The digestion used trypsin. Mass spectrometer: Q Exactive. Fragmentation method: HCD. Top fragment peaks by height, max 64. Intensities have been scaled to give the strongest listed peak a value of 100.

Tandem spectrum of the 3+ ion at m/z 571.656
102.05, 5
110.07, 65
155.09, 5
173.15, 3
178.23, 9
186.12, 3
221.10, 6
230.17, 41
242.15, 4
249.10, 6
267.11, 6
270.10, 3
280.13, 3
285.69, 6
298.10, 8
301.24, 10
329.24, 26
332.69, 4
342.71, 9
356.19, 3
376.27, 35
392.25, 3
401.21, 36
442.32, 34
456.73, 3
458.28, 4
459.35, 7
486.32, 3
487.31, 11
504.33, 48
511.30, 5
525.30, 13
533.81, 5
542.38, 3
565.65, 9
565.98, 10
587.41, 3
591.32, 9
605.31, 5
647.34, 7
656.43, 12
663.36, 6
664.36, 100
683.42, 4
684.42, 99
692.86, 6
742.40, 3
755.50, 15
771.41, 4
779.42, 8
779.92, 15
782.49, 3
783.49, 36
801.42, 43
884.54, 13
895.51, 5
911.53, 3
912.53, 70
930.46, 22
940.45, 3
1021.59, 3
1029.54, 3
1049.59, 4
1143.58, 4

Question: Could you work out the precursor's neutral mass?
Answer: With 1.00728 as the proton mass, (m/z − 1.00728) × 3 = 1711.946 Da.

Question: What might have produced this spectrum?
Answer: [TMT6plex]-VLQNVEHC[Carbamidomethyl]QK[TMT6plex]
How sure: very high
Also possible: n/a

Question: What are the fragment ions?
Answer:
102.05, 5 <imm E>
110.07, 65 <imm H>
155.09, 5 <unassigned>
173.15, 3 <unassigned>
178.23, 9 <unassigned>
186.12, 3 <unassigned>
221.10, 6 <unassigned>
230.17, 41 <whole tag>
242.15, 4 <internal-LQ>
249.10, 6 <internal-EH-H2O>
267.11, 6 <internal-EH>
270.10, 3 <internal-HC[Carbamidomethyl]-CO>
280.13, 3 <unassigned>
285.69, 6 <unassigned>
298.10, 8 <internal-HC[Carbamidomethyl]>
301.24, 10 <a1>
329.24, 26 <b1>
332.69, 4 <y3^2>
342.71, 9 <unassigned>
356.19, 3 <internal-LQN>
376.27, 35 <y1>
392.25, 3 <unassigned>
401.21, 36 <y4^2>
442.32, 34 <b2>
456.73, 3 <y5-H2O^2>
458.28, 4 <unassigned>
459.35, 7 <unassigned>
486.32, 3 <y2-H2O>
487.31, 11 <y2-NH3>
504.33, 48 <y2>
511.30, 5 <unassigned>
525.30, 13 <b7^2>
533.81, 5 <unassigned>
542.38, 3 <a3>
565.65, 9 <parent-H2O^3>
565.98, 10 <parent-NH3^3>
587.41, 3 <unassigned>
591.32, 9 <unassigned>
605.31, 5 <b8^2>
647.34, 7 <y3-NH3>
656.43, 12 <a4>
663.36, 6 <unassigned>
664.36, 100 <y3>
683.42, 4 <unassigned>
684.42, 99 <b4>
692.86, 6 <y9^2>
742.40, 3 <unassigned>
755.50, 15 <a5>
771.41, 4 <unassigned>
779.42, 8 <unassigned>
779.92, 15 <unassigned>
782.49, 3 <unassigned>
783.49, 36 <b5>
801.42, 43 <y4>
884.54, 13 <a6>
895.51, 5 <b6-NH3>
911.53, 3 <unassigned>
912.53, 70 <b6>
930.46, 22 <y5>
940.45, 3 <unassigned>
1021.59, 3 <a7>
1029.54, 3 <y6>
1049.59, 4 <b7>
1143.58, 4 <y7>

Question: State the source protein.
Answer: Bq135360 (Saal1, Q7TP01), residues 491 to 500.

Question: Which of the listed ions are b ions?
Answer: b1, b2, b4, b5, b6, b7 and b8.

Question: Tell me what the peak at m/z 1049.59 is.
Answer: The peak at m/z 1049.59 comes from b7, that is, the first 7 residues (VLQNVEH), charge 1+.